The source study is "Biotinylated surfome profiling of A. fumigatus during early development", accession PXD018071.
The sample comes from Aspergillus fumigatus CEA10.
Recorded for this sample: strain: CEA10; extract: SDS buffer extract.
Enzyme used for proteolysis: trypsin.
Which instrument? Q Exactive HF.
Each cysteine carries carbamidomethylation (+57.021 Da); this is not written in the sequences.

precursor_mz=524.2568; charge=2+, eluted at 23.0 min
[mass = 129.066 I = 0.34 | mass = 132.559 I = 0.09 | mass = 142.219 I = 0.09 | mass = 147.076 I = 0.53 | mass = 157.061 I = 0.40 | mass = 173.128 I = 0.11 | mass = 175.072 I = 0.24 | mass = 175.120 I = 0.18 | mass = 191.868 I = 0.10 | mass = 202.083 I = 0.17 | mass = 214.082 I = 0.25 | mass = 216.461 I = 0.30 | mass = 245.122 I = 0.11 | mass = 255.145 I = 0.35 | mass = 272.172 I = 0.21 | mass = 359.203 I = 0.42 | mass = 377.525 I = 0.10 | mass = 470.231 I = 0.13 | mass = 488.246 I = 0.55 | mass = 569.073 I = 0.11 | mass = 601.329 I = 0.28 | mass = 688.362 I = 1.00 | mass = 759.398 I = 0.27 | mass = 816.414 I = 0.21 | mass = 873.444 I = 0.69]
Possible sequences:
1. SSGGASLESPR, high, 99%
Molecular formula: C41H70N14O18
Theoretical neutral mass: 1046.4993 Da
Precursor mass error: -0.2 ppm
Explained intensity: 86%
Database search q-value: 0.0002
Source protein: SH3 domain-containing protein (KXV57_007035, A0A9P8ST15)
Taxon: Aspergillus fumigatus
Observed mass: 1046.499 Da
Fragment annotation: 129.07 is internal-GA, 147.08 is a_2+, 157.06 is b_2-H2O+, 175.07 is b_2+, 175.12 is y_1+, 202.08 is internal-SGG, 214.08 is b_3-H2O+, 255.15 is y_2-NH3+, 272.17 is y_2+, 359.20 is y_3+, 470.23 is y_4-H2O+, 488.25 is y_4+, 601.33 is y_5+, 688.36 is y_6+, 759.40 is y_7+, 816.41 is y_8+, 873.44 is y_9+